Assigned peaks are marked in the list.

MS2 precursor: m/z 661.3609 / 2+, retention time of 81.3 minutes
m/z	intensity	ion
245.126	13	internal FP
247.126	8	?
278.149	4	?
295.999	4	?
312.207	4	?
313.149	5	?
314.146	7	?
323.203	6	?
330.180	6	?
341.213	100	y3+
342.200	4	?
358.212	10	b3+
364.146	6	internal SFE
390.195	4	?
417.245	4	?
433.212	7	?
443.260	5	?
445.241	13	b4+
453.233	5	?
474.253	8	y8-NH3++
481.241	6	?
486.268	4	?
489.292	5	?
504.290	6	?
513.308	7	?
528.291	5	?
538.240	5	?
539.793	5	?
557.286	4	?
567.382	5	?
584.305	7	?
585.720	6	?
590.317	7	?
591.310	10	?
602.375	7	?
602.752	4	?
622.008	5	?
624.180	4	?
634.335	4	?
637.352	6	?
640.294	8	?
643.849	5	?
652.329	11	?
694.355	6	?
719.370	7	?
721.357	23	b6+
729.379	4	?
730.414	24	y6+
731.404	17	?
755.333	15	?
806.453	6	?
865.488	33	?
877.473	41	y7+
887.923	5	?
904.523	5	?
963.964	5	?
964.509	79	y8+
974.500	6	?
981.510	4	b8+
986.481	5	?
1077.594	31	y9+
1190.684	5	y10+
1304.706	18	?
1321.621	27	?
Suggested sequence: MLLSFELFPPK
Estimated confidence: secure
Mods: none
Formula: C65H100N12O15S
Precursor error: -6.0 ppm
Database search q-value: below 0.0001
Measured neutral mass: 1320.707 Da
Order not fixed by the main ion series: L7-F8, P9-K11

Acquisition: The proteins had been digested by trypsin.